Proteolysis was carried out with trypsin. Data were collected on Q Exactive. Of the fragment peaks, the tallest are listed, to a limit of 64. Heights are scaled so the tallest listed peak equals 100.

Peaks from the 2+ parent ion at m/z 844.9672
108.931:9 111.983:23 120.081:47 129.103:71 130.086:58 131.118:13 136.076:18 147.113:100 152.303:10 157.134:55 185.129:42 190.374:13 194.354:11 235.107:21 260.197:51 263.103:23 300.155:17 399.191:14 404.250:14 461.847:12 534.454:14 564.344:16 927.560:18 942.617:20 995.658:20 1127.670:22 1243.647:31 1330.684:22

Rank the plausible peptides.
#1 IADFDLSIRPDSVLK (99%)

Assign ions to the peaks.
147.113  y1+
129.103  y1-H2O+
130.086  y1-NH3+
157.134  a2+
260.197  y2+
120.081  imm F
185.129  b2+
1243.647  b11+
263.103  DF internal
1330.684  b12+
1127.670  y10+
235.107  DF-CO internal
927.560  y8+
300.155  b3+
564.344  y10++

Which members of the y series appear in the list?
y1, y2, y8 and y10.

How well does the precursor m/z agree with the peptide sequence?
By calculation the m/z is 844.9645, which means an error of +3.2 ppm.